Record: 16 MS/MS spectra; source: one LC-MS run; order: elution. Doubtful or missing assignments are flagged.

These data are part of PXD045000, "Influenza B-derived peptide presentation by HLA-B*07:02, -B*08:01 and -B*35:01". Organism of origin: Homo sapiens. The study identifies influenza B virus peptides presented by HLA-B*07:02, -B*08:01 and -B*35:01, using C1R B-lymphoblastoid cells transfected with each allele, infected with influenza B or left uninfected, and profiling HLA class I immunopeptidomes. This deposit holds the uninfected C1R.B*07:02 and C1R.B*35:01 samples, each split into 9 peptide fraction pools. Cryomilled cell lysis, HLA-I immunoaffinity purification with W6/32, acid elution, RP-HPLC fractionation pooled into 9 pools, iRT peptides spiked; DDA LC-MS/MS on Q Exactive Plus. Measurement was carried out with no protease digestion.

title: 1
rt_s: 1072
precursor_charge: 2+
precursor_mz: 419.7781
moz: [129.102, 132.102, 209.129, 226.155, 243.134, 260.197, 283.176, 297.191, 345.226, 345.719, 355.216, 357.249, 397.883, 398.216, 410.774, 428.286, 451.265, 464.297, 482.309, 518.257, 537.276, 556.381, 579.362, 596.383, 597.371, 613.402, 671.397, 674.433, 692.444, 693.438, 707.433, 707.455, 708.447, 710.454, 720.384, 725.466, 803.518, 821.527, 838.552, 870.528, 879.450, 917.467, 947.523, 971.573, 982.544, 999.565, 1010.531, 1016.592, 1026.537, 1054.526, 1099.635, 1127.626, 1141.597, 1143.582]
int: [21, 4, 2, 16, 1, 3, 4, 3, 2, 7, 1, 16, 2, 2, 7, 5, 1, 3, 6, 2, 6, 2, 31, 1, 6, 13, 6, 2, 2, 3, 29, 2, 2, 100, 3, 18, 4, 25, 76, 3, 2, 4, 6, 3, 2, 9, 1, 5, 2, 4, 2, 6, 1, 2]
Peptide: KPGKAPKL - 0.99
Calculated mass: 837.5436 Da; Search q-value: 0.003; Stretches of unproven order: none
What each peak is: y1+ +L = 132.10; y2+ +K = 260.20; y3+ +P = 357.25; y4+ +A = 428.29; y5+ +K = 556.38; y6+ +G = 613.40; y7+ +P = 710.45; b2+ +KP = 226.16; b3+ +G = 283.18; b5+ +KA = 482.31; b6+ +P = 579.36; b7+ +K = 707.46; b2-NH3+ = 209.13; b5-H2O+ = 464.30; b7-H2O++ = 345.23; b7-NH3++ = 345.72; parent-H2O++ = 410.77; parent+ = 838.55; int KAP = 297.19; int PGKAP = 451.27

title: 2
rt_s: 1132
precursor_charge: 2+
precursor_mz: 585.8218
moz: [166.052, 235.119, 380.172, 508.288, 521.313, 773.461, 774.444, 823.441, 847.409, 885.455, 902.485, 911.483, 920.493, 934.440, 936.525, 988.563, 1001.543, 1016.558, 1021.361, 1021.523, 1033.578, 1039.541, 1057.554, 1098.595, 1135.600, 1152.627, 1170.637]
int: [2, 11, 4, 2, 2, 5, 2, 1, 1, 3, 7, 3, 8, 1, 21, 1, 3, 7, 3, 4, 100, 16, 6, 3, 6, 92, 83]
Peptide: HPYSRKAAQI - 0.98
Calculated mass: 1169.6305 Da; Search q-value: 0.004; Protein match: Translation machinery-associated protein 16 (TMA16, Q96EY4); Stretches of unproven order: S4-A8
What each peak is: y7+ = 773.46; y8+ +Y = 936.53; y9+ +P = 1033.58; b2+ +HP = 235.12; b8+ = 911.48; b9+ +Q = 1039.54; y9-NH3+ = 1016.56; y9-H2O++ = 508.29; b3-H2O+ = 380.17; b9-H2O+ = 1021.52; parent+ = 1170.64

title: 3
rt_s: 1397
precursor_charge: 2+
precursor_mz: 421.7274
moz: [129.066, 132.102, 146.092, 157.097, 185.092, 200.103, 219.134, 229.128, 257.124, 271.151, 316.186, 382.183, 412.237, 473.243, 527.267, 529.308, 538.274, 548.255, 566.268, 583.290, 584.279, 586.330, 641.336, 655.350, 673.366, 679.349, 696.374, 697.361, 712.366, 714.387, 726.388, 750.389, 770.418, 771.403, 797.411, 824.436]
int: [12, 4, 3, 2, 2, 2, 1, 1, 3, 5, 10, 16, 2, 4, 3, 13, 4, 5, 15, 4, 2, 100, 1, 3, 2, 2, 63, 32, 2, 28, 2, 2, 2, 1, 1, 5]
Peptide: GAQGGRPSL - 0.95
Calculated mass: 841.4406 Da; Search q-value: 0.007; Protein match: Chromobox protein homolog 8 (CBX8, Q9HC52); Stretches of unproven order: G1-A2, G5-R6
What each peak is: y1+ +L = 132.10; y2+ +S = 219.13; y3+ +P = 316.19; y5+ +GR = 529.31; y6+ +G = 586.33; y7+ +Q = 714.39; b2+ +GA = 129.07; b3+ +Q = 257.12; b6+ +GGR = 527.27; y7-H2O+ = 696.37; y7-NH3+ = 697.36; a3+ = 229.13; int PS-CO = 157.10; int PS = 185.09; int AQ = 200.10; int GGR = 271.15

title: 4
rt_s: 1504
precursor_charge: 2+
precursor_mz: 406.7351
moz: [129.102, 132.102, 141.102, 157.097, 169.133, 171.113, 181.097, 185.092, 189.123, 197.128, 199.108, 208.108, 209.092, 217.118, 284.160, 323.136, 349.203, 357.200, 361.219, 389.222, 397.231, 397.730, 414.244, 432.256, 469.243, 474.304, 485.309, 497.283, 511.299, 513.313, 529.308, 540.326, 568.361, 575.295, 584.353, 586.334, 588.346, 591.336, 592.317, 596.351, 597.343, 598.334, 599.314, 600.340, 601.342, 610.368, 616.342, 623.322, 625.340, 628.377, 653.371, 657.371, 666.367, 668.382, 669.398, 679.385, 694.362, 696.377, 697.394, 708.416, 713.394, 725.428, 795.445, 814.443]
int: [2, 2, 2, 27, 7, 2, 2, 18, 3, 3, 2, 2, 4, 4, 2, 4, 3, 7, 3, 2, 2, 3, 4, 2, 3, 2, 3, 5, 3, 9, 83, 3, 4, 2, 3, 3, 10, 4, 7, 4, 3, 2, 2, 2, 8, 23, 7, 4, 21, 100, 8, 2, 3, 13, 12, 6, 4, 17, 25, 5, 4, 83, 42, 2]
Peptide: SPVGRVTP - 0.90
Calculated mass: 811.4552 Da; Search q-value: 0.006; Stretches of unproven order: G4-R5
What each peak is: y2+ +TP = 217.12; y5+ +GRV = 529.31; y6+ +V = 628.38; y7+ +P = 725.43; b2+ +SP = 185.09; b3+ +V = 284.16; b5+ +GR = 497.28; b6+ +V = 596.35; b7+ +T = 697.39; b7++ = 349.20; y2-H2O+ = 199.11; y5-H2O+ = 511.30; y6-H2O+ = 610.37; b7-H2O+ = 679.39; a2+ = 157.10; parent-H2O++ = 397.73; int PV-CO = 169.13; int PV = 197.13; int GRVT = 414.24

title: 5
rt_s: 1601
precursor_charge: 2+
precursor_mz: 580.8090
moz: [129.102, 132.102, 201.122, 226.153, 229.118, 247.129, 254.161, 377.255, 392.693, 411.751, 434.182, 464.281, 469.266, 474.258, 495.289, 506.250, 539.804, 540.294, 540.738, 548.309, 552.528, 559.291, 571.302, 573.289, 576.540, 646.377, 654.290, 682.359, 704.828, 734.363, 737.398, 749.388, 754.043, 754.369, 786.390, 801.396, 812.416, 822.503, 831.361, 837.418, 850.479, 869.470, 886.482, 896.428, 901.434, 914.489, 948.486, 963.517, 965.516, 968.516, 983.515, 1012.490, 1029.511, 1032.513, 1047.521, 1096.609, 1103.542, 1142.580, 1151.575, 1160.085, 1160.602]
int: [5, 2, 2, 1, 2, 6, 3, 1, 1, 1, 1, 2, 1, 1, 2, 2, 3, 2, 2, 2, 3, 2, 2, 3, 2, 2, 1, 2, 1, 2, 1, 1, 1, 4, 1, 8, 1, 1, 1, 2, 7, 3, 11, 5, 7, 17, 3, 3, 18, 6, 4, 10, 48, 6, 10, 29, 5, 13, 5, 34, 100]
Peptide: KPRNM[+15.9949]TGLDL - 0.90
Calculated mass: 1159.6019 Da; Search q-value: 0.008; Protein match: C-type lectin domain family 17, member A (CLEC17A, Q6ZS10); Stretches of unproven order: R3-G7
What each peak is: y1+ +L = 132.10; y2+ +D = 247.13; y9+ = 1032.51; b2+ +KP = 226.15; b7+ = 801.40; b8+ +L = 914.49; b9+ +D = 1029.51; y2-H2O+ = 229.12; y9-CH4SO+ = 968.52; b7-NH3++ = 392.69; b9-CH4SO+ = 965.52; b9-NH3+ = 1012.49; b9-H2O++ = 506.25; parent+ = 1160.60

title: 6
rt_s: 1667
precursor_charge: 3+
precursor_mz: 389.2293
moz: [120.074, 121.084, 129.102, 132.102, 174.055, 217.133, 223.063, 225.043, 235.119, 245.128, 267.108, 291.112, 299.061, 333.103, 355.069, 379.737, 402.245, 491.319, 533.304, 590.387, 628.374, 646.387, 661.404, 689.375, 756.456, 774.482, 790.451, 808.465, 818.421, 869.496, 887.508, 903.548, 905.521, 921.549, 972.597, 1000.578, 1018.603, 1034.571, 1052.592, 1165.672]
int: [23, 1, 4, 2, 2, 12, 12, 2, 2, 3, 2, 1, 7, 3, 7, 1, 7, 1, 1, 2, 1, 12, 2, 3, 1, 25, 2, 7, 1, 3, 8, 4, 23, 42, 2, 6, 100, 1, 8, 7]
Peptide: FPFKTRKEL - 0.95
Calculated mass: 1164.6655 Da; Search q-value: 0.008; Protein match: G patch domain-containing protein 3 (GPATCH3, Q96I76); Stretches of unproven order: T5-E8
What each peak is: y1+ +L = 132.10; y5+ = 646.39; y6+ +K = 774.48; y7+ +F = 921.55; y8+ +P = 1018.60; b2+ +FP = 245.13; b8+ = 1034.57; y5-H2O+ = 628.37; a2+ = 217.13; parent+ = 1165.67

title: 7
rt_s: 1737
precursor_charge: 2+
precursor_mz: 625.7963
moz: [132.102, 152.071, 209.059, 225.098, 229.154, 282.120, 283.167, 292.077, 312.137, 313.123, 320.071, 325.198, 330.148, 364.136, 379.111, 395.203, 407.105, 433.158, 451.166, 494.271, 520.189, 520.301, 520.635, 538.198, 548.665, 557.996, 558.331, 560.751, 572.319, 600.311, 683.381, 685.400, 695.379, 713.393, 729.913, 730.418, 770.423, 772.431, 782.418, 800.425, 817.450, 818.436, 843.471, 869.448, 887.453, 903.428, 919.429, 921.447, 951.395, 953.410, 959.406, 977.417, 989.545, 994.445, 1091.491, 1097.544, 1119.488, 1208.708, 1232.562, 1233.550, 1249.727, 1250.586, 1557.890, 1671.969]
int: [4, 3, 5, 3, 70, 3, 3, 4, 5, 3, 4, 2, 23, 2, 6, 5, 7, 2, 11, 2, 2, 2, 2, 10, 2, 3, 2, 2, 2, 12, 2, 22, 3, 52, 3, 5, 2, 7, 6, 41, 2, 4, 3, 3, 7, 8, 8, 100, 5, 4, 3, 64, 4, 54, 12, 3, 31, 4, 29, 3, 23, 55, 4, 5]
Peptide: CPYSSSQKTHL - 0.85; else something else - 0.15
Calculated mass: 1249.5761 Da; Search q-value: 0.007; Protein match: RE1-silencing transcription factor (REST, Q13127); Stretches of unproven order: C1-Y3, S6-H10
What each peak is: y1+ +L = 132.10; y6+ = 713.39; y7+ +S = 800.43; y8+ +S = 887.45; b3+ +CPY = 364.14; b4+ +S = 451.17; b5+ +S = 538.20; b10+ = 1119.49; y6-H2O+ = 695.38; y7-H2O+ = 782.42; y8-H2O+ = 869.45; b4-H2O+ = 433.16; b5-H2O+ = 520.19; a10+ = 1091.49; parent+ = 1250.59

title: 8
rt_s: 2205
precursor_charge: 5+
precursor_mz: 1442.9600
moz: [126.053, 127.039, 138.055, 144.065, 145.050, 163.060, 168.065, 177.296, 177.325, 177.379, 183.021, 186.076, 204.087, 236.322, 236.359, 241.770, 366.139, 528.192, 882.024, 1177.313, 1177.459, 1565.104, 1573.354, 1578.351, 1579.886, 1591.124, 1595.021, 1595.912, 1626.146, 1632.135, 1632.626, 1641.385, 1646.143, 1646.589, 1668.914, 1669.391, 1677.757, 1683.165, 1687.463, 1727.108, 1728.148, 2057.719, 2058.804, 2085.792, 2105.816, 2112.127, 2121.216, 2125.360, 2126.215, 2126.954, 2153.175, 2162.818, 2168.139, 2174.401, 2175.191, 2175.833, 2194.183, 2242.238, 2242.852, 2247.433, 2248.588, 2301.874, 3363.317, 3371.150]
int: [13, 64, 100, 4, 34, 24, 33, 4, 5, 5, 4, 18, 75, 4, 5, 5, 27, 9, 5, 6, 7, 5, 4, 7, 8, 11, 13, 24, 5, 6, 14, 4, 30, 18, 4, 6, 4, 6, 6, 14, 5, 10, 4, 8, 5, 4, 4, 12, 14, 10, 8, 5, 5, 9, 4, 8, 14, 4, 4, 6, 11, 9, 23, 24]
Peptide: none found

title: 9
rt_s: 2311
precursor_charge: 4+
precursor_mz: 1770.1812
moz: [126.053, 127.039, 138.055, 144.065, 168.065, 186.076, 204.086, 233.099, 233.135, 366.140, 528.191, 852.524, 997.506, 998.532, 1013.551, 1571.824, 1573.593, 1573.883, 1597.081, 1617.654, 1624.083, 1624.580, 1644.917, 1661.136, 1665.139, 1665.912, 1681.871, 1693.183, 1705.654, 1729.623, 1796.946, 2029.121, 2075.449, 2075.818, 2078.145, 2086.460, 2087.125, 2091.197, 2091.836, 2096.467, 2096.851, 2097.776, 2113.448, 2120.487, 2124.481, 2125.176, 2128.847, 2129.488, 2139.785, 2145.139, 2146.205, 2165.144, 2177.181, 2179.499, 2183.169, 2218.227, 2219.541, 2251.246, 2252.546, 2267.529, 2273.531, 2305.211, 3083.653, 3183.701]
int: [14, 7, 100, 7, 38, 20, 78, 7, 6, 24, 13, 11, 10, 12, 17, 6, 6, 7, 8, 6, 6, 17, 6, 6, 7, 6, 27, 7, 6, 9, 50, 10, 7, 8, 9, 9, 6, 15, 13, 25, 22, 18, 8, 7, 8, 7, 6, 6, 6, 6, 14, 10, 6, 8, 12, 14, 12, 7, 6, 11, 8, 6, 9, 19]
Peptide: no reliable match

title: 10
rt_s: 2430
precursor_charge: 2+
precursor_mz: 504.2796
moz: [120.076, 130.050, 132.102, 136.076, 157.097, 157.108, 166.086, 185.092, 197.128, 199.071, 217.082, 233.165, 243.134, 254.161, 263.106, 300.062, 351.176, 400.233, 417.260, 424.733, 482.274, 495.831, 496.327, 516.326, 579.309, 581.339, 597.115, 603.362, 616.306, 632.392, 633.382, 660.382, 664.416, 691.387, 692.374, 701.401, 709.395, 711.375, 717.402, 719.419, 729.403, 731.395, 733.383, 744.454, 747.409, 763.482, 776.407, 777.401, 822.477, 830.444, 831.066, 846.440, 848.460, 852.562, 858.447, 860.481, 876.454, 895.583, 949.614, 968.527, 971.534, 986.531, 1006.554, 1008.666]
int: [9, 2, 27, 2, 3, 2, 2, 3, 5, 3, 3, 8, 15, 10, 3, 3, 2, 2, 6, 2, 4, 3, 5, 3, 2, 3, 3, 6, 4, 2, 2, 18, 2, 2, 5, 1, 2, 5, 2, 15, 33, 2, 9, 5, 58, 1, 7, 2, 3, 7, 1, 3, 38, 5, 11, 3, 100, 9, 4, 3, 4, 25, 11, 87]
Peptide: FIRVSGSEL - 0.98
Calculated mass: 1006.5447 Da; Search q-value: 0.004; Protein match: 26S proteasome regulatory subunit 8 (PSMC5, P62195); Stretches of unproven order: I2-R3
What each peak is: y1+ +L = 132.10; y8+ = 860.48; b3+ +FIR = 417.26; b4+ +V = 516.33; b5+ +S = 603.36; b6+ +G = 660.38; b7+ +S = 747.41; b8+ +E = 876.45; y2-H2O+ = 243.13; b3-NH3+ = 400.23; b7-H2O+ = 729.40; b8-H2O+ = 858.45; a2+ = 233.17; a7+ = 719.42; a8+ = 848.46; int SE-H2O = 199.07; int SE = 217.08

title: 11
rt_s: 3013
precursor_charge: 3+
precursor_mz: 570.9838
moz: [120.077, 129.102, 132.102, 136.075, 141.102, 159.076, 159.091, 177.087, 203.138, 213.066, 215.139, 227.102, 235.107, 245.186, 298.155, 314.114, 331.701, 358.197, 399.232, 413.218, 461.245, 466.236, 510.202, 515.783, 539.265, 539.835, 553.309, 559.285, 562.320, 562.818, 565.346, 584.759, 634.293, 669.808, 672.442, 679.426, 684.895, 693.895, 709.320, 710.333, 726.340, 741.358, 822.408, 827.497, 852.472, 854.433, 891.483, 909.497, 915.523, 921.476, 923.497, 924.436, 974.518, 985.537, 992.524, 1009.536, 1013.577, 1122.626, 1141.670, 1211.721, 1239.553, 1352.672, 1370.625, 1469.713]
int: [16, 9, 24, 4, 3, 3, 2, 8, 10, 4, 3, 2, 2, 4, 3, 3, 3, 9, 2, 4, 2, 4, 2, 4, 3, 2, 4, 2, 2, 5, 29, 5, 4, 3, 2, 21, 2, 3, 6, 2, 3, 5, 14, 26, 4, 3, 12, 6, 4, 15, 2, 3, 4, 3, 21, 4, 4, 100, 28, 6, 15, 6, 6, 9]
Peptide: no confident match

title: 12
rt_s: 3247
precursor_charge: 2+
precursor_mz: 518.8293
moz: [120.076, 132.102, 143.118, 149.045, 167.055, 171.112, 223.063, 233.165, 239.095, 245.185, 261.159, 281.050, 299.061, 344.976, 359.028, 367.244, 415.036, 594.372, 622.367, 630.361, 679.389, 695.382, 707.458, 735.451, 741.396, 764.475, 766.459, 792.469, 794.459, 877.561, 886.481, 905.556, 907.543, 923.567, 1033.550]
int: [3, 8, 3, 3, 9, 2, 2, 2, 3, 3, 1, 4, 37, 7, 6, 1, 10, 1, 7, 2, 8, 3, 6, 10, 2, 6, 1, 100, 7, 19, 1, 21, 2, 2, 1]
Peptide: LPRPSALGIL - 0.98
Calculated mass: 1035.6441 Da; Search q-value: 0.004; Protein match: Protein GREB1 (GREB1, Q4ZG55); Stretches of unproven order: P2-R3, P4-A6
What each peak is: y1+ +L = 132.10; y2+ +I = 245.19; y9+ = 923.57; b3+ +LPR = 367.24; b6+ +PSA = 622.37; b7+ +L = 735.45; b8+ +G = 792.47; b9+ +I = 905.56; a6+ = 594.37; a7+ = 707.46; a8+ = 764.48; a9+ = 877.56; int LG-CO = 143.12; int LG = 171.11

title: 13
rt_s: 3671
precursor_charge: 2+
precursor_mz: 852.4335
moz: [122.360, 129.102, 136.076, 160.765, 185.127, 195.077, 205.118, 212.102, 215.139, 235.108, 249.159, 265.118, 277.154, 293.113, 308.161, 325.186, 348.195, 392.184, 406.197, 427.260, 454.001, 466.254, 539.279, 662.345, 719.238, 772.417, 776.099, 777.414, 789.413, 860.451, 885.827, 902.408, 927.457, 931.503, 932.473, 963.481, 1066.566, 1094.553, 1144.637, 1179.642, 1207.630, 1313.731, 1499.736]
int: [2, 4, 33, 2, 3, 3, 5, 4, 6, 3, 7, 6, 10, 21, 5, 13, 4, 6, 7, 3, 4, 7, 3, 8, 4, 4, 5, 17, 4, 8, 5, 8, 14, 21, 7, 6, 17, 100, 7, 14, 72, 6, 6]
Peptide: IEGTKM[+15.9949]LAAYLYEVS - 0.90
Calculated mass: 1702.8488 Da; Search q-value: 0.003; Protein match: Cytosolic non-specific dipeptidase (CNDP2, Q96KP4); Stretches of unproven order: I1-L7, Y12-E13, V14-S15
What each peak is: y2+ +VS = 205.12; b7+ = 789.41; b8+ +A = 860.45; b9+ +A = 931.50; b9++ = 466.25; b10+ +Y = 1094.55; b11+ +L = 1207.63; b13+ +YE = 1499.74; a2+ = 215.14; a11+ = 1179.64; int LA = 185.13; int AY = 235.11; int YL-CO = 249.16; int YE-CO = 265.12; int YL = 277.15; int YE = 293.11; int LYE = 406.20; imm Y = 136.08

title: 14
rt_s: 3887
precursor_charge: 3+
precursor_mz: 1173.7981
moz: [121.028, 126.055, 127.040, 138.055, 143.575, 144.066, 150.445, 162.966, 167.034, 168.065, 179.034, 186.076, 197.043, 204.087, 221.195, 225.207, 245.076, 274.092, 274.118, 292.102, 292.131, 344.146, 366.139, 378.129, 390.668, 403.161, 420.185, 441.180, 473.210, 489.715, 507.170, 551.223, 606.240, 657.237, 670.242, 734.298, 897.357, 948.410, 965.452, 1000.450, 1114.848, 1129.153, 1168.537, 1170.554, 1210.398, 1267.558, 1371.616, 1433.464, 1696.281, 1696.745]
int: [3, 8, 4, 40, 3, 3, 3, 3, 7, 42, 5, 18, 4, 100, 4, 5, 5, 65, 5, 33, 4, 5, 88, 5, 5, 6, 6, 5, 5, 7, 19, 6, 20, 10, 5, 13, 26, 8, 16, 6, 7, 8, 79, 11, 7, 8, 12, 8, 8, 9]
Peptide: no peptide assigned

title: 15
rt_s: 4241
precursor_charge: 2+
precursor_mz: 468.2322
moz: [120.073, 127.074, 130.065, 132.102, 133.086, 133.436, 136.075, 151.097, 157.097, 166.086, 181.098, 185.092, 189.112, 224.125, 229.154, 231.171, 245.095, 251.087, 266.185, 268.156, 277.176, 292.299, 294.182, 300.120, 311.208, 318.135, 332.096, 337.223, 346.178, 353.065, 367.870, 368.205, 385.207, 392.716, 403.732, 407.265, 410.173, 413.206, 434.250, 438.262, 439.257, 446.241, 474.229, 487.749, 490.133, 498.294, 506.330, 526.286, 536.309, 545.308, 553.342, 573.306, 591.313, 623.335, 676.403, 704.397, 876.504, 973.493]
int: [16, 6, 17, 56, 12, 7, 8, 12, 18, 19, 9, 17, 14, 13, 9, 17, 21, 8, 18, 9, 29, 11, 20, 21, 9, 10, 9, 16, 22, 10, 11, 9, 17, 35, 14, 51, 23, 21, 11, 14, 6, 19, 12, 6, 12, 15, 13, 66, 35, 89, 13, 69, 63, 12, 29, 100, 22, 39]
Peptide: SPDILPM[+15.9949]F - 0.90
Calculated mass: 934.4470 Da; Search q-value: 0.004; Protein match: GPI ethanolamine phosphate transferase 1 (PIGN, O95427); Stretches of unproven order: S1-P2
What each peak is: y1+ +F = 166.09; y3+ +PM[+15.9949] = 410.17; b2+ +SP = 185.09; b3+ +D = 300.12; b4+ +I = 413.21; b5+ +L = 526.29; b6+ +P = 623.34; y3-CH4SO+ = 346.18; a2+ = 157.10; a4+ = 385.21; a5+ = 498.29

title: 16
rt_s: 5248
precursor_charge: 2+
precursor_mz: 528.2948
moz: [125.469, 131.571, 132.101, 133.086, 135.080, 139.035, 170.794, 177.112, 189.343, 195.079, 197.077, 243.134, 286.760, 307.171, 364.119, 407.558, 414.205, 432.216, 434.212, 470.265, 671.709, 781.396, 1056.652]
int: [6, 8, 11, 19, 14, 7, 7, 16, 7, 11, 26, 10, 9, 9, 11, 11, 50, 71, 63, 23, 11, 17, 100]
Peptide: unassigned